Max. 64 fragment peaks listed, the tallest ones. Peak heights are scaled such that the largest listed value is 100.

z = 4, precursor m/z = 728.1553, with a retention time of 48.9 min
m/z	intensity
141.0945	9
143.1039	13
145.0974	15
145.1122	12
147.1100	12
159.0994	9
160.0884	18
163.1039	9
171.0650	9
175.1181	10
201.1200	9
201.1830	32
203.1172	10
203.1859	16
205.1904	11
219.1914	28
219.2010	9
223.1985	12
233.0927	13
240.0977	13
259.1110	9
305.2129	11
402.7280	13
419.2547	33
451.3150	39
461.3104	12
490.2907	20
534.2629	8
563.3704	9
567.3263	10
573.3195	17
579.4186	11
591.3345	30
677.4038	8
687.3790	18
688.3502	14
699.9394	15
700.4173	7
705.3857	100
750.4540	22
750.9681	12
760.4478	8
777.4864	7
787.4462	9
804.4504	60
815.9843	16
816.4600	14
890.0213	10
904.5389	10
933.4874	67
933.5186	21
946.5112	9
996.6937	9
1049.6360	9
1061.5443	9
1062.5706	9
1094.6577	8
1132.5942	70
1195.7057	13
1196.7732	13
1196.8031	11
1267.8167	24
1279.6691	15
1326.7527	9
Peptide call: [+304.2054]-NATNVEQAFMTMAAEIK[+304.2054]K[+304.2054]
Chance of being right: 99%
Other candidates: none in contention
Matched intensity: 56%
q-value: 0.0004
Species: Mus musculus
Observed mass: 2908.592 Da
Stretches of unproven order: I16-K17
Fragment matches:
451.3150 y1
996.6937 y3
563.3704 y4^2+
1196.7732 y5
1267.8167 y6
699.9394 y7^2+
750.4540 y8^2+
815.9843 y9^2+
419.2547 b1
490.2907 b2
591.3345 b3
705.3857 b4
804.4504 b5
933.4874 b6
1061.5443 b7
1132.5942 b8
1279.6691 b9
573.3195 b3-18
687.3790 b4-18
688.3502 b4-17
233.0927 int MT
305.2129 cleaved tag

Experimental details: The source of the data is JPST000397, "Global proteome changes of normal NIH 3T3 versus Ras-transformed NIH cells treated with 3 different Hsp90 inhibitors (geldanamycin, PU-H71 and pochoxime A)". The sample was obtained from Mus musculus. Sample conditions: material: cultured fibroblast cells; time: 24 h treatment; medium: DMEM with 10% fetal bovine serum; mixed in run: normal NIH-3T3 and Ras-transformed NIH-3T3 cells treated with vehicle (DMSO), geldanamycin, PU-H71 or pochoxime A. Digestion was done with trypsin. Mass spectrometer: TripleTOF 5600.